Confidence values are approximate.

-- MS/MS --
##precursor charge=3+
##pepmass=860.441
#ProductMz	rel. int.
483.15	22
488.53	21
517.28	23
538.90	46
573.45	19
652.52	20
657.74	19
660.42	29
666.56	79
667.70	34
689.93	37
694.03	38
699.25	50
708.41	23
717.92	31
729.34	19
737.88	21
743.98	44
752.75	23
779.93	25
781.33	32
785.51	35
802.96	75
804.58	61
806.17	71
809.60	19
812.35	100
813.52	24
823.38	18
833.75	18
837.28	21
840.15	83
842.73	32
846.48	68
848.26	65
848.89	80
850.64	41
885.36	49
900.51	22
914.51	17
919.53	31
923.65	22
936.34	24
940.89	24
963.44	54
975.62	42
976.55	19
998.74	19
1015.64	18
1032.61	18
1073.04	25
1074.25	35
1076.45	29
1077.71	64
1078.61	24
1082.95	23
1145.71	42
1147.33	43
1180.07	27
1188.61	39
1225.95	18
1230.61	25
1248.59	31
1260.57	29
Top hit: FIRPPYGSINDATATYIQQ[Deamidated]THGK (45%); alternatively FIRPPYGSINDATATYIQ[Deamidated]QTHGK (40%)
Protein match: Carbohydrate-binding module family 50 protein (M408DRAFT_236138, A0A0C2X035)
Position in protein: 135-157
Measured neutral mass: 2578.301 Da
Marked peaks, taking the likeliest candidate:
- y9++, 538.90
- b10++, 573.45
- y12++, 660.42
- b12++, 666.56
- y6, 699.25
- y13++, 717.92
- b14++, 752.75
- b15++, 802.96
- y7, 812.35
- y7 iso1, 813.52
- b8-H2O, 900.51
- b17++, 940.89
- y8, 975.62
- y8 iso1, 976.55
- y9, 1076.45
- b10, 1145.71
- y10, 1147.33
- b21++, 1188.61
- y11, 1248.59
- b11, 1260.57

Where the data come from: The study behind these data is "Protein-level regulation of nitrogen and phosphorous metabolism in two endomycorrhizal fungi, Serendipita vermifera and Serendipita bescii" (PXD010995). The sample was prepared from Serendipita vermifera MAFF 305830. Conditions of this sample: method: 2D LC-MS/MS, LTQ Orbitrap. The peptides come from proteins digested with trypsin. Expect fragment mass errors of up to 0.5 m/z.